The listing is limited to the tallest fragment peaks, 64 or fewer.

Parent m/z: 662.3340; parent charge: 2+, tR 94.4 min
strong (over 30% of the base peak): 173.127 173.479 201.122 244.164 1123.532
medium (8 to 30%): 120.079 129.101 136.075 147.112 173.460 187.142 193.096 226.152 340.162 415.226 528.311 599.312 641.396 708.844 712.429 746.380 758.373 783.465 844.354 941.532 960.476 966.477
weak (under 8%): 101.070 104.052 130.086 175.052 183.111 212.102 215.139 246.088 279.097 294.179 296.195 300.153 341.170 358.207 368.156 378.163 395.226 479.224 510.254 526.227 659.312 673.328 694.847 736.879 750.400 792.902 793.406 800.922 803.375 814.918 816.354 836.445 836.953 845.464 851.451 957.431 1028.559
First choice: TVYDVFGFTFK
Conf.: 0.99
Molecular formula: C66H90N12O17
Calculated mass: 1322.6547 Da
Backbone bonds with an ion: 7 of 10
Observed mass: 1322.653 Da
Order taken from the database: T1-V2, D4-V5, G7-F8
Fragment ions:
120.08: imm F
129.10: y_1-H2O
130.09: y_1-NH3
136.08: imm Y
147.11: y_1
173.13: a_2
183.11: b_2-H2O
201.12: b_2
294.18: y_2
378.16: internal VYD
395.23: y_3
599.31: y_5
746.38: y_6
960.48: y_8
1123.53: y_9

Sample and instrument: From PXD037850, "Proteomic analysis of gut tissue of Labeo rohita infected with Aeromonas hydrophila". The sample was sourced from Labeo rohita. Sample details: material: intestine tissue; treatment: vehicle (PBS injection); time: 48 hours post infection. The peptides come from proteins digested with trypsin. The spectra come from Orbitrap Fusion, and fragmentation was by HCD.